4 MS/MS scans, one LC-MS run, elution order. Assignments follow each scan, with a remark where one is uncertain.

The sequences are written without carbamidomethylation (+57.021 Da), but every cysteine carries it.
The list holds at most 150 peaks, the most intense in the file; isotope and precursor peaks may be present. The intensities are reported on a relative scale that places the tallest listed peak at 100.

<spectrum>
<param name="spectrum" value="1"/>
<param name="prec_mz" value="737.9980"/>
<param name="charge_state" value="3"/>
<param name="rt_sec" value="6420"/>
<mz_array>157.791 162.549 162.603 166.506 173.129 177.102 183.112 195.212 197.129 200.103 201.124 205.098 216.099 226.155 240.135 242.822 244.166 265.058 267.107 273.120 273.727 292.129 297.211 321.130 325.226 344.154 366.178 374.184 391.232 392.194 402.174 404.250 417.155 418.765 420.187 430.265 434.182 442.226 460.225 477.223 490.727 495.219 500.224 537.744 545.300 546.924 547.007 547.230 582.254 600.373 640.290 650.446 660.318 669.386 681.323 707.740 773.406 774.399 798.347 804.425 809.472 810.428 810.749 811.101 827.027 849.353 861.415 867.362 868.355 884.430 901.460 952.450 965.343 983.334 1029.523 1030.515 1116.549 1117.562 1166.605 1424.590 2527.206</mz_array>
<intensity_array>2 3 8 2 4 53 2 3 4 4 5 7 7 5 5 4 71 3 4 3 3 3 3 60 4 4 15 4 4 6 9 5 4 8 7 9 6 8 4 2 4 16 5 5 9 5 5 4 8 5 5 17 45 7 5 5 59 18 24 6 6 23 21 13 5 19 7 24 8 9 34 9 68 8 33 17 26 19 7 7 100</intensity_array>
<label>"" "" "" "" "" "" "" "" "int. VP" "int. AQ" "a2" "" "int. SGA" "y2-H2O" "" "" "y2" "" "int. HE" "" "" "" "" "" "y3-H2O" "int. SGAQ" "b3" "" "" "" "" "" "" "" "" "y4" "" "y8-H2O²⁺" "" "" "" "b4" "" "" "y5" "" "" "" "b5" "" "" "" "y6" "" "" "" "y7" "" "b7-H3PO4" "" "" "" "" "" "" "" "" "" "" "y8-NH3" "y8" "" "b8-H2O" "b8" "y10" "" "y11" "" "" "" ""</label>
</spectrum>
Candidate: DLHESS(+79.97)FSLSGAQIDDSVPK
Match probability: 0.90
Calculated monoisotopic mass: 2210.9733 Da
Cleavages seen: 12 of 19
Observed mass: 2210.972 Da

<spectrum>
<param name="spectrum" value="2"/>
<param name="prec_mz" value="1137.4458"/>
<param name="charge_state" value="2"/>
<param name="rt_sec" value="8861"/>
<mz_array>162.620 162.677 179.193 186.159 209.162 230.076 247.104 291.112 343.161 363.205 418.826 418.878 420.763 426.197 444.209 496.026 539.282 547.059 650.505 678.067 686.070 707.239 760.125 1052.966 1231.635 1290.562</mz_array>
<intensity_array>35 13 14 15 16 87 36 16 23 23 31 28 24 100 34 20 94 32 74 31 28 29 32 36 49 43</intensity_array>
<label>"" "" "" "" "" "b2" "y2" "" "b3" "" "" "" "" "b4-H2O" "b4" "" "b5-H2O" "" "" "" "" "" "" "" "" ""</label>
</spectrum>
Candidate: DNLTLWTSDQQDS(+79.97)EAGDANN
Match probability: 0.35
Not ruled out: DNLTLWTS(+79.97)DQQDSEAGDANN (0.15); DNLTLWT(+79.97)SDQQDSEAGDANN (0.10)
Too few site-determining ions to place the modification firmly.
Observed mass: 2272.877 Da

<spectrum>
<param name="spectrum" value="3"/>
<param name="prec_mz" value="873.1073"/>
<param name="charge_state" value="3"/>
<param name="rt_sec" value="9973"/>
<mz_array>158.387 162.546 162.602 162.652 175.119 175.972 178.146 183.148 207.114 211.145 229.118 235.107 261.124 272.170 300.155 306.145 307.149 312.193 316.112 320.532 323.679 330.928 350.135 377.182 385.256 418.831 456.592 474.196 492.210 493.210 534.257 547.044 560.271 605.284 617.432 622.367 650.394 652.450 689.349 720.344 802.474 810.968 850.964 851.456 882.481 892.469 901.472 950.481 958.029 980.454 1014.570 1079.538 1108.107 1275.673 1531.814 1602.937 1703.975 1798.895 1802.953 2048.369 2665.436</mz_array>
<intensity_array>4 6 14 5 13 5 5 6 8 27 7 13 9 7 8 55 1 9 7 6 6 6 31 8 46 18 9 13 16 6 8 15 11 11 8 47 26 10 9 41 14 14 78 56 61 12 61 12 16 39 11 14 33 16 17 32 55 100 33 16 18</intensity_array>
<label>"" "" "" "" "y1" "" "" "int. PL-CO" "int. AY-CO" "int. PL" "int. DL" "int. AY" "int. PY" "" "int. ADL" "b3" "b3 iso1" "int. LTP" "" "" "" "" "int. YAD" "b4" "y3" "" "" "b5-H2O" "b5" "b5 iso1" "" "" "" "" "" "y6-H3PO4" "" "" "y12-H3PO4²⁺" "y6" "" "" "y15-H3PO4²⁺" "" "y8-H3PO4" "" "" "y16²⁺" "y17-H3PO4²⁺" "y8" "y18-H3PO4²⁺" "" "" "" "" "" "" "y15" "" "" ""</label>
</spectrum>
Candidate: AAYADLLTPLISKLS(+79.97)PYPAS(+79.97)PLR
Match probability: 0.90
Not ruled out: AAYADLLTPLIS(+79.97)KLSPYPAS(+79.97)PLR (0.05)
Too few site-determining ions to place the modification firmly.
Calculated monoisotopic mass: 2616.3006 Da
Cleavages seen: 9 of 22
Observed mass: 2616.300 Da

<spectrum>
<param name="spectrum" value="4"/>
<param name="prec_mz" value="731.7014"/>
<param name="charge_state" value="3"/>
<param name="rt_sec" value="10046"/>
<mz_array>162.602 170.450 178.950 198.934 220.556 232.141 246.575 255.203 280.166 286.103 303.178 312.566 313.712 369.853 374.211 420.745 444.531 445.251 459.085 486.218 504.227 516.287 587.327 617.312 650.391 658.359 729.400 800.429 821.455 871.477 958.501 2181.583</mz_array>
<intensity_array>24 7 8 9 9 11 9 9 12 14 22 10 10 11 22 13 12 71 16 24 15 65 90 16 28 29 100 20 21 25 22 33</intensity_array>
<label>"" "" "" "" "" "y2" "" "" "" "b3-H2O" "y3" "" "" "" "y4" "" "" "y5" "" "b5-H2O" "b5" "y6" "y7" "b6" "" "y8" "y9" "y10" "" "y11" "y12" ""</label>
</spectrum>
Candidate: DSTSLLGAIS(+79.97)PLSAAAAAAAAAGR
Match probability: 0.98
Calculated monoisotopic mass: 2192.0838 Da
Cleavages seen: 13 of 23
Observed mass: 2192.082 Da

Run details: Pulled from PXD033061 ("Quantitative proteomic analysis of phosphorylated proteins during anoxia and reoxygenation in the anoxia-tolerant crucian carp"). Sample organism: Carassius carassius. Conditions of this sample: material: brain; extract: phosphopeptides (TiO2 enrichment). Cleavage enzyme: trypsin. Spectra from Q Exactive.